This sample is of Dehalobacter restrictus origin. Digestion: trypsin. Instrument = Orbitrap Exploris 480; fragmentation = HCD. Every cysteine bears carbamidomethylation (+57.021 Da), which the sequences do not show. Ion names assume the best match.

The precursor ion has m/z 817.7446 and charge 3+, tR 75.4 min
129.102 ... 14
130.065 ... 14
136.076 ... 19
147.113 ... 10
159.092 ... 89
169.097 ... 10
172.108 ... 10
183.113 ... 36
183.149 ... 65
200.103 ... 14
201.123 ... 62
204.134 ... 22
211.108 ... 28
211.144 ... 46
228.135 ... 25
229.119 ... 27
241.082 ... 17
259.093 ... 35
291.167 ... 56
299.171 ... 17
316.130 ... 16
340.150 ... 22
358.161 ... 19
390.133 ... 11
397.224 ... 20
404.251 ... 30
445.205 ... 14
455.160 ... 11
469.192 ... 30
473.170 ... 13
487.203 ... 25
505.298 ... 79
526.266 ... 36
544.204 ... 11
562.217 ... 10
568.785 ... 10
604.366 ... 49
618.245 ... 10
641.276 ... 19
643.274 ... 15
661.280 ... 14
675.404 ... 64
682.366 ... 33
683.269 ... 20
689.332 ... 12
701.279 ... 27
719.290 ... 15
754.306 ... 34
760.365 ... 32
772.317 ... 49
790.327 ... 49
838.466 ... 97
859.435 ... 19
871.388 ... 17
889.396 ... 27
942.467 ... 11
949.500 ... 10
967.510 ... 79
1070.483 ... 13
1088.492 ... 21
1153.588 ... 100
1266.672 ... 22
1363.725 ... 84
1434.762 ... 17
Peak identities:
* 147.11 = y1
* 204.13 = y2
* 291.17 = y3
* 404.25 = y4
* 505.30 = y5
* 604.37 = y6
* 675.40 = y7
* 838.47 = y8
* 967.51 = y9
* 1153.59 = y10
* 1266.67 = y11
* 1363.73 = y12
* 682.37 = y12(2+)
* 1434.76 = y13
* 229.12 = b2
* 358.16 = b3
* 487.20 = b4
* 618.25 = b5
* 719.29 = b6
* 790.33 = b7
* 889.40 = b8
* 1088.49 = b10
* 129.10 = y1-H2O
* 949.50 = y9-H2O
* 568.79 = y10-NH3(2+)
* 211.11 = b2-H2O
* 340.15 = b3-H2O
* 469.19 = b4-H2O
* 701.28 = b6-H2O
* 772.32 = b7-H2O
* 871.39 = b8-H2O
* 1070.48 = b10-H2O
* 201.12 = a2
* 169.10 = internal-AP
* 172.11 = internal-QA-CO
* 183.15 = internal-PL-CO
* 200.10 = internal-QA
* 211.14 = internal-PL
* 228.14 = internal-VQ
* 241.08 = internal-EE-H2O
* 259.09 = internal-EE
* 299.17 = internal-AVQ
* 316.13 = internal-WE
* 390.13 = internal-EEM
* 397.22 = internal-PLW
* 526.27 = internal-PLWE
* 689.33 = internal-PLWEY
* 760.37 = internal-PLWEYA
* 136.08 = immonium Y
* 159.09 = immonium W
What it could be: {"EVEEMTAVQAPLWEYAVTLSGK": "secure"}
Monoisotopic mass: 2450.2039 Da
Mass error: +3.3 ppm
Bonds covered: 20 of 21
Residues whose order the peaks leave open: E1-V2